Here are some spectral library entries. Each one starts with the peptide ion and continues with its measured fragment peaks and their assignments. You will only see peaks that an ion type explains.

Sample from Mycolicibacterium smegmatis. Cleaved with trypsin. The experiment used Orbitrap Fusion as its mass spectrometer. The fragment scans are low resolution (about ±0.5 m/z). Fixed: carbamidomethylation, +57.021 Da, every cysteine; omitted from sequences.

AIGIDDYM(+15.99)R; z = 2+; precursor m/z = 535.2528
[157.1,100.0%] [a2],
[175.1,20.3%] [y1],
[185.1,17.5%] [b2],
[242.2,23.6%] [b3],
[327.3,7.3%] [a4],
[485.2,8.6%] [y3],
[600.3,6.3%] [y4],
[697.3,3.6%] [y5-H2O],
[715.3,27.1%] [y5],
[716.3,4.0%] [y5 isotope],
[885.5,35.8%] [y7],
[886.6,4.0%] [y7 isotope]
Confidence: 0.99

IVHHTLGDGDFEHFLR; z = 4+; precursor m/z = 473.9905
[120.2,82.5%] [imm. F],
[157.1,39.4%] [y1-H2O],
[175.1,64.9%] [y1],
[185.2,73.2%] [a2],
[213.1,27.8%] [b2],
[270.1,64.4%] [y2-H2O],
[286.9,100.0%] [y4++],
[288.2,57.6%] [y2],
[424.7,46.6%] [y6++],
[435.3,48.1%] [y3],
[572.3,79.9%] [y4],
[573.3,37.3%] [y4 isotope],
[597.2,27.6%] [y10++ or b11++],
[701.4,30.4%] [y5 or b6]
Confidence: 0.99

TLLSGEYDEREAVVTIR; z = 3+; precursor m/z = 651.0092
[136.1,4.8%] [imm. Y],
[175.1,5.6%] [y1],
[187.2,68.4%] [a2],
[215.2,29.0%] [b2],
[328.2,3.8%] [b3],
[537.0,26.9%] [y9++],
[675.8,7.4%] [y11++],
[769.1,19.2%] [y13++],
[812.7,63.4%] [y14++],
[869.2,100.0%] [y15++]
Confidence: 0.99